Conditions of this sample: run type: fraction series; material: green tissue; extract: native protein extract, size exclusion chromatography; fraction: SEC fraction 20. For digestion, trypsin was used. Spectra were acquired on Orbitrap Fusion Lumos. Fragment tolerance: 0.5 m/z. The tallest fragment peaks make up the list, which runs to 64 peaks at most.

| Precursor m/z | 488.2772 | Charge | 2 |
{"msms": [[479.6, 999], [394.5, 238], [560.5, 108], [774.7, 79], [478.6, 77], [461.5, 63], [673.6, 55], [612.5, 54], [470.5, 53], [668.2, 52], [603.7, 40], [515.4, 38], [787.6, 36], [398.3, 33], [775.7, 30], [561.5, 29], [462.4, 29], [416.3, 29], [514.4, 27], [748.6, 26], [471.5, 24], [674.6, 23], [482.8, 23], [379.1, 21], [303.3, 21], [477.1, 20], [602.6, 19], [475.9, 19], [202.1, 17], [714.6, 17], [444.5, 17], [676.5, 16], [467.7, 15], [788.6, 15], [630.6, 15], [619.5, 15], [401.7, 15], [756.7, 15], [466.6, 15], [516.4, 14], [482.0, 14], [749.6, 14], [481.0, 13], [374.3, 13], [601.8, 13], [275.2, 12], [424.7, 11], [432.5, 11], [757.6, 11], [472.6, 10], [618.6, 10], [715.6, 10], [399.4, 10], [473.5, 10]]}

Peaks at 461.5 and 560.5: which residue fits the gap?
The step is 99.0; valine (V) has residue mass 99.1 and matches it.

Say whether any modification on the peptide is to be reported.
No, none to report.

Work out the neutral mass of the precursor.
Mass (neutral) 974.540 Da, computed as (m/z − 1.00728) × 2.

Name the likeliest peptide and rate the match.
SNTLVSVAGK [0.99]

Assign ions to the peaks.
461.5: y5
560.5: y6
774.7: y8
303.3: b3
416.3: b4
515.4: b5
398.3: b4-H2O
479.6: p-H2O++
516.4: b5 M+1
561.5: y6 M+1
775.7: y8 M+1

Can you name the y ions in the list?
y5, y6 and y8.

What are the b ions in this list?
b3, b4 and b5.

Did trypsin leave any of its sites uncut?
Missed cleavages: none.

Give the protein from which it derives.
Aminoacyl-transfer RNA synthetases class-II family profile domain-containing protein (SELMODRAFT_448794, D8TA97), residues 43 to 52 (shared; other genes: 1).